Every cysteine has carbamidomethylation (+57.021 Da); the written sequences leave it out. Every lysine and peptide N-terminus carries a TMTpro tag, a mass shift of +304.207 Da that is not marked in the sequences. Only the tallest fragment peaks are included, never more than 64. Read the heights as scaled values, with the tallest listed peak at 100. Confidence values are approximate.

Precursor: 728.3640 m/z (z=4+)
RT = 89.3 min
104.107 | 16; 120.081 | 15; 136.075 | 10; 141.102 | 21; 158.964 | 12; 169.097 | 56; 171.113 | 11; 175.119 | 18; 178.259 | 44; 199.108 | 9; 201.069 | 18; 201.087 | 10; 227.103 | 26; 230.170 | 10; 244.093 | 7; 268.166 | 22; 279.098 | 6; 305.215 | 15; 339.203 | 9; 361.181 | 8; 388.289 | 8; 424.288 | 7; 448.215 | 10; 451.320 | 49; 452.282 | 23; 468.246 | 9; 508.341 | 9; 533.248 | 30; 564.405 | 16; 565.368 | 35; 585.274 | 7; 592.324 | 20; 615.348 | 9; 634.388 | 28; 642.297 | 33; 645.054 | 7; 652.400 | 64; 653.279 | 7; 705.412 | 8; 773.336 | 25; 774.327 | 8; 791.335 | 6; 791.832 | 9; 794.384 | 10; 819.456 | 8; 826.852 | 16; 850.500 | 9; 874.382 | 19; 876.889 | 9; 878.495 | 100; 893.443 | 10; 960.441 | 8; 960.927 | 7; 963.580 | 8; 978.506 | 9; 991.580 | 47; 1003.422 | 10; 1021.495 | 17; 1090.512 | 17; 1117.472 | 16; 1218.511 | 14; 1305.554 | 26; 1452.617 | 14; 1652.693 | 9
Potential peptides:
* FLSPELPAVAEFSTNETMGHSADR (very strong)
Elemental formula: C121[13C]7H197N31[15N]2O42S | Theoretical neutral mass: 2909.4190 Da | Precursor mass error: +2.7 ppm | Intensity explained: 68% | Bond coverage: 19 of 23 | From protein: Trifunctional enzyme subunit beta, mitochondrial (Hadhb, Q99JY0) | Residues: 207-230 | Organism: Mus musculus | Precursor neutral mass: 2909.427 Da | Specificity: one end was not made by the enzyme | Order taken from the database: P4-E5, P7-V9, A22-D23
Fragment matches: 120.081: imm. F; 141.102: int(PA-CO); 169.097: int(PA); 171.113: int(AV); 175.119: y1; 199.108: int(PE-CO); 201.087: int(AE); 227.103: int(PE); 244.093: int(NE); 268.166: int(PAV); 305.215: tag ion; 339.203: int(PAVA); 361.181: y3; 424.288: a1; 448.215: y4; 452.282: b1; 468.246: int(PAVAE); 565.368: b2; 585.274: y5; 634.388: b3-H2O; 642.297: y6; 652.400: b3; 653.279: y12++; 773.336: y7; 791.335: y14++; 791.832: y14++ 13C; 826.852: y15++; 850.500: a5; 874.382: y8; 878.495: b5; 960.441: y18++; 963.580: a6; 991.580: b6; 1003.422: y9; 1117.472: y10; 1218.511: y11; 1305.554: y12; 1452.617: y13; 1652.693: y15

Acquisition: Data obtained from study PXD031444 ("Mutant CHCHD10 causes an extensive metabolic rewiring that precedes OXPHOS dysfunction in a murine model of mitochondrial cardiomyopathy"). The sample material stems from Mus musculus. Proteins were proteolysed with trypsin. The instrument was Orbitrap Fusion Lumos, and the fragmentation method was HCD.